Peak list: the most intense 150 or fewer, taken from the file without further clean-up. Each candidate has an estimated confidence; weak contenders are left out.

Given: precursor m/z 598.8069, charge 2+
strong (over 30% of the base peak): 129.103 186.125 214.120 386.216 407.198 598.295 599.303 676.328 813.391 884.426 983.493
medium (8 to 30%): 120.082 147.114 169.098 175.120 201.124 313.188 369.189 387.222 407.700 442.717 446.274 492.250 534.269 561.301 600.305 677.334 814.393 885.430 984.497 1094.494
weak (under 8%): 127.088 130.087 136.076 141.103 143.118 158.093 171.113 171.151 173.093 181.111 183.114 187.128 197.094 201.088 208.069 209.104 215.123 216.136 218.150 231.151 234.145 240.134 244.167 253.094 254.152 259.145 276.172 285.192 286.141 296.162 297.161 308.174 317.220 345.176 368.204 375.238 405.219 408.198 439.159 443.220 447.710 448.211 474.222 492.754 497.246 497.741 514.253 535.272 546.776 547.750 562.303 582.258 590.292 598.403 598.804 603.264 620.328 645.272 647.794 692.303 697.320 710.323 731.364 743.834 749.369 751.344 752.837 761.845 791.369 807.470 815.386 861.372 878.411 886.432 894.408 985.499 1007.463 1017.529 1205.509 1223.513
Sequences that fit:
- NVVAHDDATVR (confidence 99%)
Modifications: none
Error: +3.9 ppm
Matched intensity: 55%
Backbone bonds with an ion: 8 of 10
Annotation: 143.118 (int VA-CO), 158.093 (y1-NH3), 171.113 (int VA), 173.093 (int AT), 175.120 (y1), 181.111 (int AH-CO), 183.114 (int TV-H2O), 186.125 (a2), 187.128 (a2 isotope), 197.094 (b2-NH3), 201.124 (int TV), 209.104 (int AH), 214.120 (b2), 215.123 (b2 isotope), 253.094 (int HD), 285.192 (a3), 296.162 (b3-NH3), 308.174 (int VAH), 313.188 (b3), 375.238 (y3), 407.198 (y7++), 407.700 (y7++ isotope), 408.198 (y7++ 2nd isotope), 439.159 (int AHDD), 442.717 (y8++), 443.220 (y8++ isotope), 446.274 (y4), 492.250 (y9++), 492.754 (y9++ isotope), 561.301 (y5), 562.303 (y5 isotope), 590.292 (p-NH3++), 598.804 (p++), 676.328 (y6), 677.334 (y6 isotope), 751.344 (b7), 813.391 (y7), 814.393 (y7 isotope), 884.426 (y8), 885.430 (y8 isotope), 886.432 (y8 2nd isotope), 983.493 (y9), 984.497 (y9 isotope), 985.499 (y9 2nd isotope)

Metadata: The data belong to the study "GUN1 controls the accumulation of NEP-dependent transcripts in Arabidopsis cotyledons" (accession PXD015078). Species: Arabidopsis thaliana. The sample: strain: Col-0; genotype: wild type; material: seedlings (cotyledons); treatment: lincomycin; time: 6 days after sowing; extract: soluble protein fraction. Proteolysis was carried out with trypsin. The measurements were made on Q Exactive.